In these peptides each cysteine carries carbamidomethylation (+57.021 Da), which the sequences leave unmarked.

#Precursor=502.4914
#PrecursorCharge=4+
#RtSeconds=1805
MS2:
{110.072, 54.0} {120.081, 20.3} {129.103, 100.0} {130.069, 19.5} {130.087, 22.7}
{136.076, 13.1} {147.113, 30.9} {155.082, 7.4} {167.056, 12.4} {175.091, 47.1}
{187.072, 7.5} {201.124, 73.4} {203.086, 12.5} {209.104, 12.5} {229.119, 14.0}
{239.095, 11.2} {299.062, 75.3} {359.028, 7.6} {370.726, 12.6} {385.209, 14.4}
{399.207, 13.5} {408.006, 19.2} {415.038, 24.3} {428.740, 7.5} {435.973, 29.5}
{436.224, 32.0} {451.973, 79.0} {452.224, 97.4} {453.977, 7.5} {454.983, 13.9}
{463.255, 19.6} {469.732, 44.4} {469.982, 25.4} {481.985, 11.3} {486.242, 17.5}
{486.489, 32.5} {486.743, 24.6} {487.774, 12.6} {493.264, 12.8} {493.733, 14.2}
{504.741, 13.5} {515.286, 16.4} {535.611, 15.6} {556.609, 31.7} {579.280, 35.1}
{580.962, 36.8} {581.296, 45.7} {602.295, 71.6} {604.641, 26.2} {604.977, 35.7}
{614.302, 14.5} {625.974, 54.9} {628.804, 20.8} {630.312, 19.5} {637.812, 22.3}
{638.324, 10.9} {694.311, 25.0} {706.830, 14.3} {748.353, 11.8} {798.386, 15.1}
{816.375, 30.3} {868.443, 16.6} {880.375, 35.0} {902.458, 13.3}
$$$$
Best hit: MAHGREGFLKGEDGEM(ox)VK
Est. probability: 90%
PTMs: oxidation on M16
Elemental formula: C84H135N25O28S2
Theoretical neutral mass: 2005.9350 Da
Precursor error: +0.8 ppm
Cleavages seen: 8 of 17
Protein match: Caspase-14 (CASP14, P31944)
Residues: 87-104
Residues whose order the peaks leave open: G4-L9, G11-E12, G14-V17
Matched peaks:
110.07: imm(H)
120.08: imm(F)
129.10: y(1)-H2O
130.09: y(1)-NH3
147.11: y(1)
175.09: a(2)
203.09: b(2)
451.97: y(16) 4+
452.22: y(16) 4+ isotope
469.73: y(17) 4+
469.98: y(17) 4+ isotope
504.74: y(9) 2+
515.29: y(5)-CH4SO
556.61: y(15) 3+
579.28: y(5)
602.30: y(16) 3+
625.97: y(17) 3+
630.31: y(6)-CH4SO
694.31: y(6)
816.38: y(8)-CH4SO
880.38: y(8)

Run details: Species: Homo sapiens. Fragmentation: HCD.